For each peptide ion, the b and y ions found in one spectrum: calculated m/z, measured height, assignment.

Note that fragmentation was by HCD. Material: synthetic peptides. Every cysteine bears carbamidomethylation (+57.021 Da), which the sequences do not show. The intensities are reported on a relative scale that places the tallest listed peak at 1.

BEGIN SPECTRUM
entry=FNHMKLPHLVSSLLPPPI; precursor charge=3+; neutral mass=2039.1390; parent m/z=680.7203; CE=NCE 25
|m/z (Th)|Relative intensity|assignment|
|---:|---:|---:|
|132.102|0.05|y1|
|229.155|0.25|y2|
|326.207|0.37|y3|
|399.178|0.05|b3|
|423.260|1.00|y4|
|609.334|0.07|b10++|
|652.850|0.11|b11++|
|696.366|0.10|b12++|
|752.908|0.37|b13++|
|809.450|0.98|b14++|
|857.977|0.09|b15++|
|906.503|0.13|b16++|
|955.029|0.06|b17++|
|1118.593|0.07|b9|
END SPECTRUM

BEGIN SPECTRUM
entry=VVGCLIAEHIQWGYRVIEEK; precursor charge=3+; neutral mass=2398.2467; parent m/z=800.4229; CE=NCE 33
|m/z (Th)|Relative intensity|assignment|
|---:|---:|---:|
|147.113|0.18|y1|
|199.144|0.34|b2|
|256.166|0.09|b3|
|276.155|0.16|y2|
|405.198|0.03|y3|
|416.196|0.04|b4|
|518.282|0.04|y4|
|529.280|0.04|b5|
|617.350|0.03|y5|
|654.341|0.04|y10++|
|732.377|0.10|b13++|
|779.412|0.28|y12++|
|843.934|0.13|y13++|
|879.452|0.45|y14++|
|935.994|0.44|y15++|
|936.515|0.43|y7|
|992.536|0.26|y16++|
|993.536|0.29|y8|
|1072.552|0.14|y17++|
|1101.062|1.00|y18++|
|1150.596|0.08|y19++|
|1179.616|0.19|y9|
|1307.674|0.23|y10|
|1420.758|0.12|y11|
|1557.817|0.04|y12|
END SPECTRUM

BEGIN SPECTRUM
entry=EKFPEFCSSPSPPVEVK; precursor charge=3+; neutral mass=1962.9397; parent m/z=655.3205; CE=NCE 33
|m/z (Th)|Relative intensity|assignment|
|---:|---:|---:|
|147.113|0.07|y1|
|246.181|0.10|y2|
|258.145|0.05|b2|
|286.176|0.02|y5++|
|334.703|0.35|y6++|
|375.224|0.04|y3|
|378.219|0.02|y7++|
|405.213|0.15|b3|
|426.745|0.24|y8++|
|469.707|0.02|b7++|
|470.261|0.02|y9++|
|474.292|0.02|y4|
|502.266|0.02|b4|
|513.224|0.01|b8++|
|571.345|0.20|y5|
|631.309|0.08|b5|
|668.398|1.00|y6|
|755.430|0.23|y7|
|778.377|0.07|b6|
|780.374|0.03|y14++|
|852.483|0.70|y8|
|938.408|0.02|b7|
|939.515|0.09|y9|
|1025.440|0.03|b8|
|1026.547|0.11|y10|
|1112.472|0.06|b9|
|1296.557|0.01|b11|
|1333.646|0.01|y12|
END SPECTRUM

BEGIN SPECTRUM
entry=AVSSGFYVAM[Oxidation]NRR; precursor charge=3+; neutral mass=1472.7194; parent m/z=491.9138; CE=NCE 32
|m/z (Th)|Relative intensity|assignment|
|---:|---:|---:|
|171.113|0.26|b2|
|175.119|0.08|y1|
|258.145|0.02|b3|
|332.171|0.01|y5++|
|381.706|0.02|y6++|
|445.263|0.01|y3|
|463.237|0.05|y7++|
|536.771|0.04|y8++|
|549.267|0.01|b6|
|565.282|0.13|y9++|
|592.298|0.01|y4|
|608.798|0.17|y10++|
|652.314|1.00|y11++|
|663.336|0.02|y5|
|701.848|0.04|y12++|
|762.404|0.01|y6|
|925.467|0.01|y7|
END SPECTRUM

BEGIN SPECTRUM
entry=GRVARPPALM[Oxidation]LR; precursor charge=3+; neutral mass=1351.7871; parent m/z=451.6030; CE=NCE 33
|m/z (Th)|Relative intensity|assignment|
|---:|---:|---:|
|175.119|0.70|y1|
|214.130|0.23|b2|
|270.672|1.00|b5++|
|288.203|0.16|y2|
|310.183|0.03|y5++|
|313.198|0.09|b3|
|319.198|0.03|b6++|
|358.710|0.10|y6++|
|384.235|0.23|b4|
|403.243|0.38|b8++|
|407.236|0.76|y7++|
|435.238|0.11|y3|
|459.785|0.62|b9++|
|520.805|0.35|y9++|
|533.303|0.41|b10++|
|540.336|0.16|b5|
|548.323|0.20|y4|
|570.340|0.52|y10++|
|589.845|0.12|b11++|
|619.360|0.17|y5|
|716.412|0.24|y6|
|813.465|0.16|y7|
END SPECTRUM